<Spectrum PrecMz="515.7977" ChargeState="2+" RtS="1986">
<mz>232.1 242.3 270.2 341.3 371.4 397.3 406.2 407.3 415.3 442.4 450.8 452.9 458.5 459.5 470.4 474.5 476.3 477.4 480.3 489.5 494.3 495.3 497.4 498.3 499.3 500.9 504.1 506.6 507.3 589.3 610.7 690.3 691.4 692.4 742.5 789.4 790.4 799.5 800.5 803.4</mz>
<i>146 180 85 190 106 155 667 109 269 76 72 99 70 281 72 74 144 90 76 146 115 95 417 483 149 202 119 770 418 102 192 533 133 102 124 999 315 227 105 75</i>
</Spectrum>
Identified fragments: {"y2 +GR": 232.1, "y4 +ED": 476.3, "y5 +L": 589.3, "y6 +T": 690.3, "y7 +V": 789.4, "y8 2+ +K": 459.5, "b2 +LK": 242.3, "b3 +V": 341.3, "b4 +T": 442.4, "b7 +LED": 799.5, "prec-H2O 2+": 506.6, "y6 iso1": 691.4, "y7 iso1": 790.4, "b7 iso1": 800.5}
Plausible peptides:
#1 LKVTLEDGR 0.99
Modifications: none | Chemical formula: C44H79N13O15 | Calculated monoisotopic mass: 1029.5819 Da | Precursor mass error: -1.0 ppm | Intensity explained: 48% | Backbone bonds with an ion: 6 of 8 | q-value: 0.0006 | Protein match: DNA-directed RNA polymerase subunit beta' (rpoC, Q18CF3) | Location: 540-548 | Order not fixed by the main ion series: E6-D7, G8-R9

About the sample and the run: Sample source (organism): Clostridioides difficile 050-P50-2011. Protein cleavage by trypsin. Instrument: LTQ Orbitrap Elite (fragmentation by CID). Fragment m/z values are accurate only to about 0.5.